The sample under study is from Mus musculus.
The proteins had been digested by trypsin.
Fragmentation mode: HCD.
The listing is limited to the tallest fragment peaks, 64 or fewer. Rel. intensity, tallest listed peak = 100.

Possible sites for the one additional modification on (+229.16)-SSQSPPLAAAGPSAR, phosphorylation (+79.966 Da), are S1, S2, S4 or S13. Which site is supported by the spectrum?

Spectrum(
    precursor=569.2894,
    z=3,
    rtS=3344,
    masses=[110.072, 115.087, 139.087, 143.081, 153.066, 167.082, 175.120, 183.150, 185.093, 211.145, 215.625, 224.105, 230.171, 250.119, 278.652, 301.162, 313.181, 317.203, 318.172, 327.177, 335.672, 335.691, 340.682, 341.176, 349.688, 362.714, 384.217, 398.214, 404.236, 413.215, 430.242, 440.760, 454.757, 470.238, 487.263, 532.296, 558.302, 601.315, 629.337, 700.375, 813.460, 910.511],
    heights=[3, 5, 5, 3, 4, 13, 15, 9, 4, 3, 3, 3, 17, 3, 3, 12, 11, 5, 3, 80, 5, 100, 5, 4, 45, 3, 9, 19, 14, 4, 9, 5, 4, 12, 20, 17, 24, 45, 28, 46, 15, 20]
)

S4 accounts for b2 at 404.236 and b3 at 532.296, which S2 cannot do. Agreement with b1 at 317.203, b2 at 404.236 and b3 at 532.296 is found for S4 but not for S1. What is seen for y6 at 558.302, y7 at 629.337 and y8 at 700.375 fits S4 and does not fit S13. S4 is the modified position, so the peptide reads (+229.16)-SSQS(+79.97)PPLAAAGPSAR.

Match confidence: high, 99%
Peaks accounted for:
175.120 → y1 +R
430.242 → y4 +PSA
215.625 → y4++
487.263 → y5 +G
558.302 → y6 +A
629.337 → y7 +A
700.375 → y8 +A
813.460 → y9 +L
910.511 → y10 +P
317.203 → b1 +(+229.16)-S
404.236 → b2 +S
532.296 → b3 +Q
413.215 → y4-NH3
470.238 → y5-NH3
601.315 → b4-H3PO4
115.087 → AA-CO internal
143.081 → AA internal
167.082 → PS-H2O internal
183.150 → PL-CO internal
185.093 → PS internal
211.145 → PL internal
230.171 → tag ion